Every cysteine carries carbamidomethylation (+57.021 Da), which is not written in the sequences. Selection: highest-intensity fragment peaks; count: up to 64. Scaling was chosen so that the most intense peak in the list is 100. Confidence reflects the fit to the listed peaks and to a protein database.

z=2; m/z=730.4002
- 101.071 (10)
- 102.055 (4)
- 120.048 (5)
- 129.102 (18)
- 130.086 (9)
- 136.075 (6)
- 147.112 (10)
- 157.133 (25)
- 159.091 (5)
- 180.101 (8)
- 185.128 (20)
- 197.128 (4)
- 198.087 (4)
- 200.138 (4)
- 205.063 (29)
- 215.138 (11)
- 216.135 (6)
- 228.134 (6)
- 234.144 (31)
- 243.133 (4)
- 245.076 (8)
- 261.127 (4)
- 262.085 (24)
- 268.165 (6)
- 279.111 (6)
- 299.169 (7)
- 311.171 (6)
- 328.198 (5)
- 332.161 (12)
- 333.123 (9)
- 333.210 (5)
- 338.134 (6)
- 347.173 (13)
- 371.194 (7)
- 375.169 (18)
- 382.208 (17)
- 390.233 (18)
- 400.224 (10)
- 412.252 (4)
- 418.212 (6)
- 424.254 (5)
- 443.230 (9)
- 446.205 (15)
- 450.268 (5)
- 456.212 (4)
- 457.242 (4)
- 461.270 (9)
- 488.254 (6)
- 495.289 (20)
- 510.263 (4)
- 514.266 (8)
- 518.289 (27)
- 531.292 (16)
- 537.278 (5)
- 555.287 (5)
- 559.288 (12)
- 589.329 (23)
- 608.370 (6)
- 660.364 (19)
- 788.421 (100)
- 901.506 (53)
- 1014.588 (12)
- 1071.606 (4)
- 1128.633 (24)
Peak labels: 129.10 = y1-H2O, 130.09 = y1-NH3, 147.11 = y1, 157.13 = a2, 185.13 = b2, 205.06 = M[+15.9949]G internal, 216.14 = y2-H2O, 228.13 = GGL internal, 234.14 = y2, 261.13 = LM[+15.9949] internal, 262.09 = M[+15.9949]GG internal, 268.17 = b3-CH4SO, 332.16 = b3, 333.21 = y3, 375.17 = LM[+15.9949]GG internal, 382.21 = b5-CH4SO, 390.23 = y4, 418.21 = a5, 446.21 = b5, 461.27 = y5, 495.29 = b6-CH4SO, 518.29 = y6, 531.29 = a6, 559.29 = b6, 589.33 = y7, 608.37 = b7-CH4SO, 660.36 = y8, 788.42 = y10, 901.51 = y11, 1014.59 = y12, 1071.61 = y13, 1128.63 = y14
Proposed peptides:
1. ALM[+15.9949]GGLLGAAAGAGVSK 0.99
Mods: oxidation on M3; Chemical formula: C62H110N18O20S; Monoisotopic mass: 1458.7864 Da; Matched intensity: 75%; Backbone bonds with an ion: 14 of 16; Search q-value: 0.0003; Stretches of unproven order: A1-L2, G8-A9

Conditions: Peptides were produced with trypsin as the protease. Spectra were acquired on Q Exactive. Processing: isotope clusters collapsed and converted to charge 1; other peaks left as measured.